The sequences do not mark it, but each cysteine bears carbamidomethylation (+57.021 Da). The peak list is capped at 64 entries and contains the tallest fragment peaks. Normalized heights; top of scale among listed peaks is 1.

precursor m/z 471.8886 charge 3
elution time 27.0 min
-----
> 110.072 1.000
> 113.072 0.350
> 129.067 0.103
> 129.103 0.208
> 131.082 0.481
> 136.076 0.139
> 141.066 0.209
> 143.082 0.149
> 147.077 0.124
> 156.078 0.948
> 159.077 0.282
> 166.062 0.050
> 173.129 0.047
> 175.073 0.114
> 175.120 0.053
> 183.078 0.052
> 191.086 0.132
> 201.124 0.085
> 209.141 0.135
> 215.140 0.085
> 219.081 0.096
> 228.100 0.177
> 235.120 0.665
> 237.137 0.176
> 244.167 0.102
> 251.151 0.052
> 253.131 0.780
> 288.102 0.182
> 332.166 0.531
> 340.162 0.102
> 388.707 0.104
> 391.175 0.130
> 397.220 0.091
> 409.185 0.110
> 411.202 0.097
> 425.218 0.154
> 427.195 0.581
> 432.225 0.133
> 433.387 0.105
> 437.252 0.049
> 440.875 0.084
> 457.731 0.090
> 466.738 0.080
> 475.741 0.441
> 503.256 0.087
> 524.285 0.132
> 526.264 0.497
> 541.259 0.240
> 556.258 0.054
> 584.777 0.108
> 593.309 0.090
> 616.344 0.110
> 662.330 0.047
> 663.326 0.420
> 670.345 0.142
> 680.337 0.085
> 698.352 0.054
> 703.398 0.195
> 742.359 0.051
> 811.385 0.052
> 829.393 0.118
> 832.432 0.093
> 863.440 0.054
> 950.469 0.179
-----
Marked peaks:
  110.072 immonium H
  131.082 a(2)
  141.066 b(2)-H2O
  147.077 internal SS-CO
  156.078 y(1)
  159.077 b(2)
  173.129 internal SL-CO
  175.073 internal SS
  191.086 internal SM-CO
  201.124 internal SL
  209.141 internal HV-CO
  219.081 internal SM
  228.100 b(3)-H2O
  235.120 y(2)-H2O
  237.137 internal HV
  251.151 internal LH
  253.131 y(2)
  332.166 y(6) 2+
  340.162 y(3)
  388.707 y(7) 2+
  409.185 y(4)-H2O
  411.202 internal HVSS
  425.218 internal SSLH
  427.195 y(4)
  432.225 y(8) 2+
  437.252 internal SLHV
  466.738 y(9)-H2O 2+
  475.741 y(9) 2+
  526.264 y(5)
  541.259 y(10) 2+
  584.777 y(11) 2+
  663.326 y(6)
  863.440 y(8)
  950.469 y(9)
Potential peptides:
1. GTSSMSSLHVSSPH (0.99)
Modifications: none
Theoretical neutral mass: 1412.6354 Da
Explained intensity: 74%
Bond coverage: 12 of 13
Protein match: Popeye domain-containing protein 1 (POPDC1, Q8NE79)

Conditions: The biological material was derived from Homo sapiens. Spectra were acquired by HCD fragmentation.